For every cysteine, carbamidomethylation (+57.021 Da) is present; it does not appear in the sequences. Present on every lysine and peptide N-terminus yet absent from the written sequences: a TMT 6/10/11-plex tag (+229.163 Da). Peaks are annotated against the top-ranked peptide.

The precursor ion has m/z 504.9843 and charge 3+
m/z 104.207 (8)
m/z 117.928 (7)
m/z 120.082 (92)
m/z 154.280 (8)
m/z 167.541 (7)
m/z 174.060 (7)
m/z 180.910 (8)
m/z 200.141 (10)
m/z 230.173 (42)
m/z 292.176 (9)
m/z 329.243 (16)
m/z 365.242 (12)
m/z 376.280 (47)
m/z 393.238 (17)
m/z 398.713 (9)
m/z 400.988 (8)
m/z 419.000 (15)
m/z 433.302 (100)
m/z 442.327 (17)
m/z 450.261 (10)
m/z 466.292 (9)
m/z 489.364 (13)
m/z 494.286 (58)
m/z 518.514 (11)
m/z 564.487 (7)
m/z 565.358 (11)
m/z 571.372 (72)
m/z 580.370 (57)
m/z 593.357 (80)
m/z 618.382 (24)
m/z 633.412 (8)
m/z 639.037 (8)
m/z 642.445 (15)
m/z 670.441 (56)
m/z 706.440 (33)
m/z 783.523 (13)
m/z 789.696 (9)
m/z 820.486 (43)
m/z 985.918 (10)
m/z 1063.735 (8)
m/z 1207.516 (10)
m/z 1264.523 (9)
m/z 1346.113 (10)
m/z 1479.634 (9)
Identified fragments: 376.280 y(1)+ +K, 433.302 y(2)+ +G, 580.370 y(3)+ +F, 393.238 b(1)+ +Y, 494.286 b(2)+ +T, 593.357 b(3)+ +V, 706.440 b(4)+ +I, 820.486 b(5)+ +N, 365.242 a(1)+, 466.292 a(2)+, 565.358 a(3)+, 120.082 imm(F), 230.173 intact tag
Best hit: YTVINLFGK
Probability: 99%
Other candidates: none found
Modifications: only the fixed ones
Error: +12.8 ppm
Explained intensity: 58%
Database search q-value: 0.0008
From protein: Titin (Ttn, A2ASS6)
Location: 32968-32976
Precursor neutral mass: 1511.931 Da

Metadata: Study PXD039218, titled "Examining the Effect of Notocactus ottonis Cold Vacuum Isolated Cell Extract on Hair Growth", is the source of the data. Sample conditions: organism: Mus musculus; material: skin; treatment: vehicle (propylene glycol, ethanol, water); time: 1 week; fraction: 4. Protease: trypsin. Spectra were recorded on Q Exactive using HCD fragmentation.